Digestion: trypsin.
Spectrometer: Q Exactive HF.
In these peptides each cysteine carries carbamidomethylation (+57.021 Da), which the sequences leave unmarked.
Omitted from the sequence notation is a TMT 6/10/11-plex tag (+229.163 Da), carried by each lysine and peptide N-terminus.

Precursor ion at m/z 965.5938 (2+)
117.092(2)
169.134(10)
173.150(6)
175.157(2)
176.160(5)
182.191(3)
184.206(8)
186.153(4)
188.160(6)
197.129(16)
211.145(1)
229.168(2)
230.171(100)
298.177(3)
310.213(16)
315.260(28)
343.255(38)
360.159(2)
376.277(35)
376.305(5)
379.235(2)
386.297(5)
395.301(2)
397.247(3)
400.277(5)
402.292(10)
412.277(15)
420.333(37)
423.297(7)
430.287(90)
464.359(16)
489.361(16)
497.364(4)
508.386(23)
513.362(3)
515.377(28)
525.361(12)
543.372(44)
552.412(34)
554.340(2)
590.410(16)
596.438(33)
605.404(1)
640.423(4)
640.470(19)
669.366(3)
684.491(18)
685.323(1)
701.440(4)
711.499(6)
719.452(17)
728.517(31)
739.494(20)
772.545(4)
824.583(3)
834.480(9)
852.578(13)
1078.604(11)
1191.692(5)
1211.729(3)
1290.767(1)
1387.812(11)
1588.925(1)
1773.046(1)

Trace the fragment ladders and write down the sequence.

The neutral mass of the precursor (m/z 965.5938, 2+) is 1929.173 Da.

y series (read from the C-terminus; start 19.018, water plus a proton):
y1 376.277: +357.259 = K(+229.16)
y2 489.361: +113.084 = L/I
y3 590.410: +101.049 = T
y4 719.452: +129.042 = E
y5 834.480: +115.028 = D
y7 1078.604: +244.124 = maybe F + P, or L/I + M; order not shown
y8 1191.692: +113.088 = L/I
y9 1290.767: +99.075 = V
y10 1387.812: +97.045 = P
Interval from the last y ion to the full peptide (MH+): 542.37 = unidentified residues

b ladder, read from the N-terminal end, beginning with a proton (1.007):
b1 343.255: +342.248 = L/I with the terminal +229.16
b2 430.287: +87.032 = S
b3 543.372: +113.085 = L/I
b4 640.423: +97.051 = P
b5 739.494: +99.071 = V
b6 852.578: +113.084 = L/I
b ion 1211.729: +359.151 = unidentified residues

Combined: LSLPVL[244.124]DETLK. These steps give only the mass of each gap. L is written for L/I.

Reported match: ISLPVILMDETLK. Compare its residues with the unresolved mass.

- LM: calculated 244.125, observed 244.124
Total: 1929.163 Da calculated, 1929.173 Da from the precursor.

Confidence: 99%
Peak annotations: {"y_1": 376.277, "y_2": 489.361, "y_3": 590.410, "y_4": 719.452, "y_5": 834.480, "y_7": 1078.604, "y_8": 1191.692, "y_9": 1290.767, "y_10": 1387.812, "b_1": 343.255, "b_2": 430.287, "b_3": 543.372, "b_4": 640.423, "b_5": 739.494, "b_6": 852.578, "b_9": 1211.729, "y_4-H2O": 701.440, "b_2-H2O": 412.277, "b_3-H2O": 525.361, "a_1": 315.260, "a_2": 402.292, "a_3": 515.377, "a_5": 711.499, "a_6": 824.583, "internal PV-CO": 169.134, "internal PV": 197.129, "internal LP": 211.145, "internal SLP": 298.177, "internal LPV": 310.213, "internal LMD": 360.159, "internal SLPV": 397.247, "internal LPVI": 423.297, "internal PVILM": 554.340, "internal PVILMD": 669.366, "whole tag": 230.171}